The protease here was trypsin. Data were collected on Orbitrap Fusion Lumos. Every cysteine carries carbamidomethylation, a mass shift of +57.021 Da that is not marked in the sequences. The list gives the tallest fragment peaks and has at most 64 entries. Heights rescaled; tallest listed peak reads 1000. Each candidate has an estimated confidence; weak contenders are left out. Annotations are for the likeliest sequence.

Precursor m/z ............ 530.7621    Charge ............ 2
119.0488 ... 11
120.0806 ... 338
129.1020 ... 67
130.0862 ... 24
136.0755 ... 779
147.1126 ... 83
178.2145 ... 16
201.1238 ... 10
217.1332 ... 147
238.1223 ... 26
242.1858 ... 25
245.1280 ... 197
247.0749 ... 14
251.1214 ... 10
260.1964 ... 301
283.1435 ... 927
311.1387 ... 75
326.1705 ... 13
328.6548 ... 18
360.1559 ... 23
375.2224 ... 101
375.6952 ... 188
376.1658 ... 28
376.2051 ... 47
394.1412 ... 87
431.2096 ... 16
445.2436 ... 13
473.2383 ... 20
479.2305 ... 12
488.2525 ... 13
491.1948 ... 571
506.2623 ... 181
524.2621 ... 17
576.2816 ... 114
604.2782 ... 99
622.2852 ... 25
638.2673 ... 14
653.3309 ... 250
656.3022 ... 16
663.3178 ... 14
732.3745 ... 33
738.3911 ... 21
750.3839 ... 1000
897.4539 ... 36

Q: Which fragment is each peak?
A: 147.1126 = y1, 260.1964 = y2, 375.2224 = y3, 506.2623 = y4, 653.3309 = y5, 750.3839 = y6, 375.6952 = y6^2+, 897.4539 = y7, 311.1387 = b2, 129.1020 = y1-H2O, 130.0862 = y1-NH3, 242.1858 = y2-H2O, 488.2525 = y4-H2O, 732.3745 = y6-H2O, 283.1435 = a2, 217.1332 = internal-FP-CO, 245.1280 = internal-FP, 247.0749 = internal-MD, 360.1559 = internal-MDL, 376.1658 = internal-PFM, 394.1412 = internal-FMD, 491.1948 = internal-PFMD, 604.2782 = internal-PFMDL, 120.0806 = imm(F), 136.0755 = imm(Y)

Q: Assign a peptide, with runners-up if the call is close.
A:
1) YFPFMDLK - 99%

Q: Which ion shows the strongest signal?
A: The annotation at m/z 750.3839 is y6, which stands for the last 6 residues (PFMDLK), charge 1+.

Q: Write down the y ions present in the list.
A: y1, y2, y3, y4, y5, y6 and y7.